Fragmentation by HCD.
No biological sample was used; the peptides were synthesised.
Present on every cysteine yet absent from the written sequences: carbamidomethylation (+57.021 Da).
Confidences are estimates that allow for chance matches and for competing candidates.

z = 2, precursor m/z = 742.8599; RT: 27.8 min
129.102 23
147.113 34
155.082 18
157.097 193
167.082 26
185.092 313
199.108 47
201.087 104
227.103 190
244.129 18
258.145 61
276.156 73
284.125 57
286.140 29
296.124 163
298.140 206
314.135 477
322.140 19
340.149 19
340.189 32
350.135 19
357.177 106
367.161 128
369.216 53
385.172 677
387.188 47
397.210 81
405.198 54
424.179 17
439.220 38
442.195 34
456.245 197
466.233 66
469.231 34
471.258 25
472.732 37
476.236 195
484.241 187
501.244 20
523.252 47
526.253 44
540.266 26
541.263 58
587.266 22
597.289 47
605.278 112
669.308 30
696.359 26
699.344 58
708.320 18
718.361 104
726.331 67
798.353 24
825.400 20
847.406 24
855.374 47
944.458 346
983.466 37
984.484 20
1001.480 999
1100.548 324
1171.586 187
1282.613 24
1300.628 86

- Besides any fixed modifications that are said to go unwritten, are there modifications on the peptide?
  None to report.

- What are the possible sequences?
  SPEAVGPELEAEEK
Conf.: 0.99

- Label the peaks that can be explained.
  y1-18 = 129.102, y1 = 147.113, int GP = 155.082, a2 = 157.097, b2-18 = 167.082, b2 = 185.092, int PE-28 = 199.108, int EA = 201.087, int PE = 227.103, y2-18 = 258.145, y2 = 276.156, int GPE = 284.125, a3 = 286.140, b3-18 = 296.124, int PEA = 298.140, b3 = 314.135, int PEL = 340.189, a4 = 357.177, b4-18 = 367.161, b4 = 385.172, y3-18 = 387.188, int PEAV = 397.210, y3 = 405.198, a5 = 456.245, b5-18 = 466.233, int PELE = 469.231, y8^2 = 472.732, y4 = 476.236, b5 = 484.241, y9^2 = 501.244, b6-18 = 523.252, int PELEA = 540.266, b6 = 541.263, y5-18 = 587.266, y5 = 605.278, int PELEAE = 669.308, y13^2 = 699.344, y6 = 718.361, y7 = 847.406, y8 = 944.458, y9-18 = 983.466, y9 = 1001.480, y10 = 1100.548, y11 = 1171.586, y12-18 = 1282.613, y12 = 1300.628